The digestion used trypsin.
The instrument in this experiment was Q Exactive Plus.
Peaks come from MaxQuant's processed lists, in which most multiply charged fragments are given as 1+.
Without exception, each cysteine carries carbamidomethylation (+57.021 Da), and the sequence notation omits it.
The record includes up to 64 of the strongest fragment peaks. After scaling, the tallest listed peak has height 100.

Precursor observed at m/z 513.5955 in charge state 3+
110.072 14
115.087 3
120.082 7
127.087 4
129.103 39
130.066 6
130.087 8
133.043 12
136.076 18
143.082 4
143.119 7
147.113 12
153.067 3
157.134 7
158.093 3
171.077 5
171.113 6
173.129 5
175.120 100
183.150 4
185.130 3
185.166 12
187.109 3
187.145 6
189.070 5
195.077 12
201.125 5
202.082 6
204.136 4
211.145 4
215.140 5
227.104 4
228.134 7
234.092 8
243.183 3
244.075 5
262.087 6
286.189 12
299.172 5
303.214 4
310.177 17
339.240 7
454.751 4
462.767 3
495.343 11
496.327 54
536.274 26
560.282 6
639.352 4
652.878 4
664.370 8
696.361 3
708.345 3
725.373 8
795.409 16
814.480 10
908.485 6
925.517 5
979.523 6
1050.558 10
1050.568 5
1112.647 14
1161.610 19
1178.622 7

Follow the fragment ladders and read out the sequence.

Precursor m/z 513.5955, charge 3+, neutral mass 1537.765 Da.

From a start of water plus a proton (19.018), the y ions read from the C-terminal end:
y1 147.113: +128.095 = K
y2 310.177: +163.064 = Y
y4 536.274: +226.097 = tentatively E + P, order unknown
y5 664.370: +128.096 = K
y6 795.409: +131.039 = M
y7 908.485: +113.076 = L/I
y8 979.523: +71.038 = A
y9 1050.568: +71.045 = A
y10 1178.622: +128.054 = Q
Intact peptide (MH+) less the final y ion: 360.15 = unidentified residues

Sequence with mass gaps: (360.15 Da)QAALMK(226.097 Da)YK. L is written for L/I.

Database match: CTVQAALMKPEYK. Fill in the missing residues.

The gap of 360.15 is C[Carbamidomethyl]TV, calculated 360.147.
The gap of 226.097 is PE, calculated 226.095.
Calculated mass 1537.763 Da; observed 1537.765 Da.

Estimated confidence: 99%
Peak assignments: 129.103 is y1-H2O | 130.087 is y1-NH3 | 133.043 is a1 | 136.076 is imm Y | 147.113 is y1 | 234.092 is a2 | 244.075 is b2-H2O | 262.087 is b2 | 299.172 is internal VQA | 310.177 is y2 | 454.751 is y7 2+ | 536.274 is y4 | 639.352 is y11 2+ | 664.370 is y5 | 795.409 is y6 | 908.485 is y7 | 979.523 is y8 | 1050.568 is y9 | 1161.610 is y10-NH3 | 1178.622 is y10